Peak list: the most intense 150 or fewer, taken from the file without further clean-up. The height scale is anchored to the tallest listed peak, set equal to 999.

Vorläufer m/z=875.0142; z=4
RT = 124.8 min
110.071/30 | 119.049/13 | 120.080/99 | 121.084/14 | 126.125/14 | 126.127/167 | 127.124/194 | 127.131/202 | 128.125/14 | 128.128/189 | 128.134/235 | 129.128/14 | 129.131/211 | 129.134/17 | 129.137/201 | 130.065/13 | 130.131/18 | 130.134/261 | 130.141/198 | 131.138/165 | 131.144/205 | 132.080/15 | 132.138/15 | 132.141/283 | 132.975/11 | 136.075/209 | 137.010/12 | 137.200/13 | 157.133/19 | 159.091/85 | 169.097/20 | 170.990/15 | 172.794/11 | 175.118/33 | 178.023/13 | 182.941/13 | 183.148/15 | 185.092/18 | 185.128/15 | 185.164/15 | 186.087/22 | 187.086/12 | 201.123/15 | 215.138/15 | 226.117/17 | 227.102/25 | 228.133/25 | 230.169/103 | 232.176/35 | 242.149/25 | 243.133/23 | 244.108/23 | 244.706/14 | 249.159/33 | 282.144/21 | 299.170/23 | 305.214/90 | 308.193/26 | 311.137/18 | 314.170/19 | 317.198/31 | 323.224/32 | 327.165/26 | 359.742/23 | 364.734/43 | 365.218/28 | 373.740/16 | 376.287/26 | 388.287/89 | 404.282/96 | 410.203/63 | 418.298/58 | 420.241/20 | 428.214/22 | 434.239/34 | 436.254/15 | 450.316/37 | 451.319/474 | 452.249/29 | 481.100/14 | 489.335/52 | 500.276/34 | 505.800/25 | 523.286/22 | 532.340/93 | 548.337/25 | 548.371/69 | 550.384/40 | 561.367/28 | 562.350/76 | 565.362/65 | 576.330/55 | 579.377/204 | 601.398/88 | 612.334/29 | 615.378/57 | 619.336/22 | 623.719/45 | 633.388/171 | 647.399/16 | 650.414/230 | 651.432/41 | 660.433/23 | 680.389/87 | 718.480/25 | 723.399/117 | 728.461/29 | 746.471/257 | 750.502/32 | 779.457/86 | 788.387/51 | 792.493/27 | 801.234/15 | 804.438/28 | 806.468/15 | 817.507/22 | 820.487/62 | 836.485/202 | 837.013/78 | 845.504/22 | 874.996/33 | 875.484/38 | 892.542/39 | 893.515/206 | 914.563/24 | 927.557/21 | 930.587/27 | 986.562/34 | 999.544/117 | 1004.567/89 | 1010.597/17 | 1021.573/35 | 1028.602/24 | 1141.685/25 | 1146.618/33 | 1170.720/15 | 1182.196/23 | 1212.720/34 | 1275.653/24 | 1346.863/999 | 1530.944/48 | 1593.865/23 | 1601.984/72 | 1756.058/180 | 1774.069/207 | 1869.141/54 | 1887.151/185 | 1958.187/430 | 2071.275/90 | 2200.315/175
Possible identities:
1. [TMTpro]-VQTLPAK[TMTpro]PSAATLALEYLQGWAQK[TMTpro] [very high, 99%]
Modified residues: a TMTpro tag on the N-terminus, a TMTpro tag on K7 and a TMTpro tag on K24 | Elemental formula: C143[13C]21H265N33[15N]6O43 | Bond coverage: 21 of 23 | Protein: Cholesin (Chlsn, Q9CXL3) | Protein's organism: Mus musculus | Neutral mass: 3496.028 Da | Residues whose order the peaks leave open: P5-A6, P8-S9
Assignments: b7 at 1346.863; y1 at 451.319; b14 at 1958.187; reporter at 132.141; reporter at 130.134; b4 at 746.471; reporter at 128.134; y3 at 650.414; reporter at 129.131; imm(Y) at 136.075; b12 at 1774.069; y5 at 893.515; reporter at 131.144; y2 at 579.377; reporter at 127.131; y4 at 836.485; reporter at 129.137; reporter at 130.141; reporter at 127.124; reporter at 128.128; b13 at 1887.151; b12-H2O at 1756.058; b16 at 2200.315; b3 at 633.388; reporter at 126.127; reporter at 131.138; b1 at 404.282; b2 at 532.340; b15 at 2071.275; intact tag at 305.214; int(PAK[TMTpro]) at 601.398; imm(W) at 159.091; b11²⁺ at 837.013; y2-NH3 at 562.350; b10 at 1601.984; b3-H2O at 615.378; b13-H2O at 1869.141; b9 at 1530.944; y6 at 1021.573; y3-NH3²⁺ at 317.198; b4-H2O at 728.461; y2-H2O at 561.367; b10-H2O²⁺ at 792.493; a1 at 376.287; int(PSAA) at 327.165; int(LQ) at 242.149; a4 at 718.480; b6 at 914.563; int(GW) at 244.108; int(LQG) at 299.170; int(LE) at 243.133; b17²⁺ at 1182.196; y11-NH3 at 1593.865; int(QG) at 186.087; int(PSAAT) at 428.214; int(PA) at 169.097; int(ALE) at 314.170; int(LA-CO) at 157.133; reporter at 130.131; int(PS) at 185.092; reporter at 129.134; int(LA) at 185.128; int(TL) at 215.138; reporter at 132.138; reporter at 129.128; reporter at 128.125; reporter at 126.125

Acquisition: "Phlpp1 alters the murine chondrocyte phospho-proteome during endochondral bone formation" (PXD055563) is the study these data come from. Species: Mus musculus. Sample conditions: material: chondrocytes; extract: total protein (unenriched); fraction: 02. Digestion enzyme: trypsin. Acquisition instrument: Orbitrap Fusion Lumos.